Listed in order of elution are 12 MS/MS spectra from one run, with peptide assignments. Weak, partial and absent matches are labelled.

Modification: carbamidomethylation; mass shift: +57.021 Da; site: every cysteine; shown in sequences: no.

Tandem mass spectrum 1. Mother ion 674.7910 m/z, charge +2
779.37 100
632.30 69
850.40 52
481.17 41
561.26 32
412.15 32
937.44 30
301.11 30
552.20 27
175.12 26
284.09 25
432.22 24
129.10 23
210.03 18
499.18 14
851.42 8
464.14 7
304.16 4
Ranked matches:
#1 [Gln->pyro-Glu]-QGDQSAFAEQER, 99%
Theoretical neutral mass: 1347.5691 Da
Intensity explained: 90%
Order not fixed by the main ion series: Q1-D3
Peak annotations:
779.37 100 y6
632.30 69 y5
850.40 52 y7
481.17 41 b5-H2O
561.26 32 y4
412.15 32 b4
937.44 30 y8
301.11 30 int. GDQ
552.20 27 b6-H2O
175.12 26 y1
284.09 25 b3
432.22 24 y3
129.10 23 unknown
210.03 18 unknown
499.18 14 b5
851.42 8 unknown
464.14 7 unknown
304.16 4 y2

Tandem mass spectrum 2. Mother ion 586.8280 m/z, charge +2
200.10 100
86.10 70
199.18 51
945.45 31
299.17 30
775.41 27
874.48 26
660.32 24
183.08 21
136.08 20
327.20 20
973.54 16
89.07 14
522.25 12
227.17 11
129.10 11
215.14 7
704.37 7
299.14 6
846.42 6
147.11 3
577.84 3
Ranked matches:
#1 AQVVAMQGLQK, 99%
Theoretical neutral mass: 1171.6383 Da
Intensity explained: 64%
Order not fixed by the main ion series: A1-Q2, M6-Q10
Peak annotations:
200.10 100 b2
86.10 70 immonium L/I
199.18 51 unknown
945.45 31 unknown
299.17 30 b3
775.41 27 y7
874.48 26 y8
660.32 24 unknown
183.08 21 b2-NH3
136.08 20 unknown
327.20 20 int. QVV
973.54 16 y9
89.07 14 unknown
522.25 12 unknown
227.17 11 unknown
129.10 11 y1-H2O
215.14 7 unknown
704.37 7 y6
299.14 6 unknown
846.42 6 unknown
147.11 3 y1
577.84 3 unknown

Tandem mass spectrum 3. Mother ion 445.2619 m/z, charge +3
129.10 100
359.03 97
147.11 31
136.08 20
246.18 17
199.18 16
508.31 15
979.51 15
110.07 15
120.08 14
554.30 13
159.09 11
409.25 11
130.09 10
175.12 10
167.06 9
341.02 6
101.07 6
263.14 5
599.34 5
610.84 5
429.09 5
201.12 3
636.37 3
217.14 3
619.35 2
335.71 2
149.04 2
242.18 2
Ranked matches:
#1 ILKEDVQVYVK, 99%
Theoretical neutral mass: 1332.7653 Da
Intensity explained: 60%
Order not fixed by the main ion series: E4-D5
Peak annotations:
129.10 100 y1-H2O
359.03 97 unknown
147.11 31 y1
136.08 20 immonium Y
246.18 17 y2
199.18 16 a2
508.31 15 y4
979.51 15 y8
110.07 15 unknown
120.08 14 unknown
554.30 13 y9++
159.09 11 unknown
409.25 11 y3
130.09 10 y1-NH3
175.12 10 unknown
167.06 9 unknown
341.02 6 unknown
101.07 6 immonium Q
263.14 5 unknown
599.34 5 b5
610.84 5 y10++
429.09 5 unknown
201.12 3 unknown
636.37 3 y5
217.14 3 unknown
619.35 2 y5-NH3
335.71 2 unknown
149.04 2 unknown
242.18 2 unknown

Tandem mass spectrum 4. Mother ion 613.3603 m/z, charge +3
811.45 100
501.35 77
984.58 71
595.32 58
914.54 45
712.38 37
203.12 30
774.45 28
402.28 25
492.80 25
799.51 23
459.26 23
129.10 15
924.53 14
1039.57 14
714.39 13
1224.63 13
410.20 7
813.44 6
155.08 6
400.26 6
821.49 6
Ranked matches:
#1 MVERPVVIDGQIVVRK, 90%
Theoretical neutral mass: 1837.0608 Da
Intensity explained: 62%
Order not fixed by the main ion series: M1-V6, G10-Q11, V14-K16
Peak annotations:
811.45 100 b7
501.35 77 y4
984.58 71 unknown
595.32 58 unknown
914.54 45 y8
712.38 37 b6
203.12 30 a2
774.45 28 unknown
402.28 25 y3
492.80 25 unknown
799.51 23 y7
459.26 23 unknown
129.10 15 y1-H2O
924.53 14 b8
1039.57 14 b9
714.39 13 unknown
1224.63 13 b11
410.20 7 unknown
813.44 6 unknown
155.08 6 unknown
400.26 6 y7++
821.49 6 unknown

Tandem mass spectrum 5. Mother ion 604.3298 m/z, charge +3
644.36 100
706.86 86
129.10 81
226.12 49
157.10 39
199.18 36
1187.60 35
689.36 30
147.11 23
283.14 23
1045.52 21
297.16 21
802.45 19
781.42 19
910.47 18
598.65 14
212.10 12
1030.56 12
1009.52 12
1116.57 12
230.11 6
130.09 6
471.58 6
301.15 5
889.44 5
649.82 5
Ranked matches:
#1 KGMATSLLVEHPLTGEK, 90%
Theoretical neutral mass: 1809.9659 Da
Intensity explained: 48%
Order not fixed by the main ion series: K1-L7, P12-E16
Peak annotations:
644.36 100 y6
706.86 86 unknown
129.10 81 y1-H2O
226.12 49 unknown
157.10 39 unknown
199.18 36 unknown
1187.60 35 unknown
689.36 30 b7
147.11 23 y1
283.14 23 unknown
1045.52 21 unknown
297.16 21 unknown
802.45 19 b8
781.42 19 y7
910.47 18 y8
598.65 14 prec-NH3+++
212.10 12 unknown
1030.56 12 b10
1009.52 12 y9
1116.57 12 unknown
230.11 6 unknown
130.09 6 y1-NH3
471.58 6 unknown
301.15 5 unknown
889.44 5 unknown
649.82 5 unknown

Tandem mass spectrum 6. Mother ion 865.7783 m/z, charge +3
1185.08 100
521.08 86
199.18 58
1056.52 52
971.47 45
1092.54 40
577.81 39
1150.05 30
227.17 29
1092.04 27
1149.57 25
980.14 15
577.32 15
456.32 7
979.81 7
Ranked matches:
#1 LLADAGISESQRYEELSKPFWR, 60%
Peak annotations:
1185.08 100 y20++
521.08 86 unknown
199.18 58 a2
1056.52 52 y17++
971.47 45 y15++
1092.54 40 y18++ iso1
577.81 39 unknown
1150.05 30 unknown
227.17 29 b2
1092.04 27 y18++
1149.57 25 y19++
980.14 15 unknown
577.32 15 unknown
456.32 7 unknown
979.81 7 unknown

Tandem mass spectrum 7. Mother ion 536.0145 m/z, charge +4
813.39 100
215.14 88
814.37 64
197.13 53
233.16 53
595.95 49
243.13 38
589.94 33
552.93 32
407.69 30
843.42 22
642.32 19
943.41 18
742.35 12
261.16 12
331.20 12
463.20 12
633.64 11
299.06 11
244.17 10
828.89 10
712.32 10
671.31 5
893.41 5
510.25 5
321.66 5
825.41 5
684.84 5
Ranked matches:
#1 ELLEELRDSLEGDSSHSPK, 90%
Theoretical neutral mass: 2140.0284 Da
Intensity explained: 55%
Order not fixed by the main ion series: E1-L2, E5-L10, G12-D13, S14-H16, P18-K19
Peak annotations:
813.39 100 unknown
215.14 88 a2
814.37 64 y8
197.13 53 unknown
233.16 53 unknown
595.95 49 y16+++
243.13 38 b2
589.94 33 unknown
552.93 32 y15+++
407.69 30 y8++
843.42 22 unknown
642.32 19 y6
943.41 18 y9
742.35 12 unknown
261.16 12 unknown
331.20 12 y3
463.20 12 y9-H2O++
633.64 11 y17+++
299.06 11 unknown
244.17 10 y2
828.89 10 y15++
712.32 10 unknown
671.31 5 unknown
893.41 5 y16++
510.25 5 unknown
321.66 5 y6++
825.41 5 unknown
684.84 5 unknown

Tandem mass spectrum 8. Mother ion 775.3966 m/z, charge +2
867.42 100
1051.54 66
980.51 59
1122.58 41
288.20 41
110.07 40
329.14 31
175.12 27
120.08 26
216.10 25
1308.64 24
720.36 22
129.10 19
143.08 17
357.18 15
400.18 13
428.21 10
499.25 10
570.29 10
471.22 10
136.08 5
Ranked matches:
#1 AAVDAAAIFSETDLR, 99%
Theoretical neutral mass: 1548.7784 Da
Intensity explained: 82%
Order not fixed by the main ion series: S10-D13
Peak annotations:
867.42 100 y7
1051.54 66 y9
980.51 59 y8
1122.58 41 y10
288.20 41 y2
110.07 40 unknown
329.14 31 int. DAAA
175.12 27 y1
120.08 26 immonium F
216.10 25 unknown
1308.64 24 y12
720.36 22 y6
129.10 19 unknown
143.08 17 b2
357.18 15 b4
400.18 13 unknown
428.21 10 b5
499.25 10 b6
570.29 10 b7
471.22 10 unknown
136.08 5 unknown

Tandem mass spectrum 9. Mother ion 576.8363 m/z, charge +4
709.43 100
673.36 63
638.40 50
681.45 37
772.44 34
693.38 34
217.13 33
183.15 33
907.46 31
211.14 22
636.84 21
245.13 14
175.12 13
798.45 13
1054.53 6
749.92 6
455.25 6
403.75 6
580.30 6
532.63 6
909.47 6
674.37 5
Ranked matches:
#1 LRISPAAPLILSYHVALDQAR, 99%
Theoretical neutral mass: 2303.3114 Da
Intensity explained: 79%
Order not fixed by the main ion series: L1-A6, S12-Y13, A16-L17, D18-A20
Peak annotations:
709.43 100 b7
673.36 63 y6
638.40 50 b6
681.45 37 unknown
772.44 34 y7
693.38 34 y12++
217.13 33 unknown
183.15 33 int. PL-CO
907.46 31 unknown
211.14 22 int. PL
636.84 21 y11++
245.13 14 y4++
175.12 13 y1
798.45 13 y14++
1054.53 6 y9-H2O
749.92 6 y13++
455.25 6 y8++
403.75 6 b8++
580.30 6 y10++
532.63 6 y14+++
909.47 6 unknown
674.37 5 unknown

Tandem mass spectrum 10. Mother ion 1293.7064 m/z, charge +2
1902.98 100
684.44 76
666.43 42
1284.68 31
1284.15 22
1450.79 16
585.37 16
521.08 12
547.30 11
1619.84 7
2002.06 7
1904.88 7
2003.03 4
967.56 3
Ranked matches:
#1 AKGSLKVPADIQAFSLNALDVEATK, 60%
Peak annotations:
1902.98 100 y18
684.44 76 b7
666.43 42 b7-H2O
1284.68 31 unknown
1284.15 22 unknown
1450.79 16 unknown
585.37 16 b6
521.08 12 unknown
547.30 11 y5
1619.84 7 y15
2002.06 7 y19
1904.88 7 unknown
2003.03 4 unknown
967.56 3 b10

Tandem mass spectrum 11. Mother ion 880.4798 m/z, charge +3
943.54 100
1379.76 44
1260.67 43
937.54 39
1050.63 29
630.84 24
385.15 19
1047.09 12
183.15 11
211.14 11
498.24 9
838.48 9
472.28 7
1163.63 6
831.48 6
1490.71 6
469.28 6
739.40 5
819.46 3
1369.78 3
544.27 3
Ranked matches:
#1 TLVRPGDVVLVDDPGYPNLMSILR, 90%
Theoretical neutral mass: 2638.4153 Da
Intensity explained: 80%
Order not fixed by the main ion series: T1-D7, G15-Y16, P17-R24
Peak annotations:
943.54 100 y8
1379.76 44 b13
1260.67 43 y11
937.54 39 b9
1050.63 29 b10
630.84 24 y11++
385.15 19 unknown
1047.09 12 unknown
183.15 11 unknown
211.14 11 unknown
498.24 9 unknown
838.48 9 b8
472.28 7 y8++
1163.63 6 y10
831.48 6 unknown
1490.71 6 y13
469.28 6 b9++
739.40 5 b7
819.46 3 unknown
1369.78 3 unknown
544.27 3 unknown

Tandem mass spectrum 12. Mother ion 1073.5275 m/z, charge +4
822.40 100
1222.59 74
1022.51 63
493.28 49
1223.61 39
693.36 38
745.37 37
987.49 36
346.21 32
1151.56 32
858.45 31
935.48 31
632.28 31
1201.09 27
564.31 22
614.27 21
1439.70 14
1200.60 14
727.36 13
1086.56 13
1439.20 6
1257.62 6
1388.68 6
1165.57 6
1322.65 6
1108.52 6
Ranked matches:
#1 TDGTSAVLLEVNSQTDFLALQDDFKNFVAESLEEAFAQK, 90%
Theoretical neutral mass: 4290.0856 Da
Intensity explained: 85%
Order not fixed by the main ion series: T1-V7, S13-L20, Q21-V28, A37-K39
Peak annotations:
822.40 100 y7
1222.59 74 y11
1022.51 63 y9
493.28 49 y4
1223.61 39 unknown
693.36 38 y6
745.37 37 b8
987.49 36 b10
346.21 32 y3
1151.56 32 y10
858.45 31 b9
935.48 31 y8
632.28 31 b7
1201.09 27 unknown
564.31 22 y5
614.27 21 b7-H2O
1439.70 14 unknown
1200.60 14 b12
727.36 13 b8-H2O
1086.56 13 b11
1439.20 6 unknown
1257.62 6 unknown
1388.68 6 unknown
1165.57 6 unknown
1322.65 6 unknown
1108.52 6 y19++

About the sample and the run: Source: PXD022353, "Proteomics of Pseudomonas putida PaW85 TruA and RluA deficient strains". Species: Pseudomonas putida KT2440. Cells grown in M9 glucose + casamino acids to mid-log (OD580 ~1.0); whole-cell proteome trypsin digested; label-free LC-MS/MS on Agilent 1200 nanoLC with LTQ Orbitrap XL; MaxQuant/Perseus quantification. Digest: trypsin. Which instrument? LTQ Orbitrap XL.